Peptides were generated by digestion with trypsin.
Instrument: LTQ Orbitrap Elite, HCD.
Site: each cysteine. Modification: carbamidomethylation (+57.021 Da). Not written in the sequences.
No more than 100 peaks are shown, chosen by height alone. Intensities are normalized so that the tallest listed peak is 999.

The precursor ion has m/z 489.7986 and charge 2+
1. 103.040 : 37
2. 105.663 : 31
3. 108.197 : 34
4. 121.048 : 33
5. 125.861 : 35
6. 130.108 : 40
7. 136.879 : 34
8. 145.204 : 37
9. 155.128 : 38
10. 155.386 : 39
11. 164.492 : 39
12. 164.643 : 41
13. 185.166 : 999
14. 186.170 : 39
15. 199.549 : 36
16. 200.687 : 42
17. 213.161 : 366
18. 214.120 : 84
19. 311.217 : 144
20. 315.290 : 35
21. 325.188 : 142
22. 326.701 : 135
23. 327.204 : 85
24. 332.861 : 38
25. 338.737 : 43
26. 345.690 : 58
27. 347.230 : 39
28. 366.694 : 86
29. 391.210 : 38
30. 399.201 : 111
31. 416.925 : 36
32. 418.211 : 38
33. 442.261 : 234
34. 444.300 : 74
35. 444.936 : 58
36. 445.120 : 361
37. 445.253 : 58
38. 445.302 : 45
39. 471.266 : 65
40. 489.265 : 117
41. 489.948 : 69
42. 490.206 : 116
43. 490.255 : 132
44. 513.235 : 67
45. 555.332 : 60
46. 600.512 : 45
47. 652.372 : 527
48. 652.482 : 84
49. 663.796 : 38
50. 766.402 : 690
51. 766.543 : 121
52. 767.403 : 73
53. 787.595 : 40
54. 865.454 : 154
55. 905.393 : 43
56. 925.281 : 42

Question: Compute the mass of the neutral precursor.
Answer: That works out to 977.583 Da: (m/z − 1.00728) × 2.

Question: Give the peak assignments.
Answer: y1+ 155.128; a2+ 185.166; a2+ iso1 186.170; b2+ 213.161; VN internal 214.120; y3+ 311.217; NPI internal 325.188; y6++ 326.701; y6++ iso1 327.204; PIMG internal 399.201; y4+ 442.261; y5+ 555.332; y6+ 652.372

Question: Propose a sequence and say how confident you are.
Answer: IVNPIMGVK[+8.0142]
Confidence: firm, 99%

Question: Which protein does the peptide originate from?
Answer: Argininosuccinate synthase (argG, Q8X9M0), residues 216 to 224.

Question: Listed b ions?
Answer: b2.

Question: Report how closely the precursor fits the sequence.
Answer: Computed m/z 489.7984, giving +0.3 ppm error.

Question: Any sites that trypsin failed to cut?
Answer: No site was missed.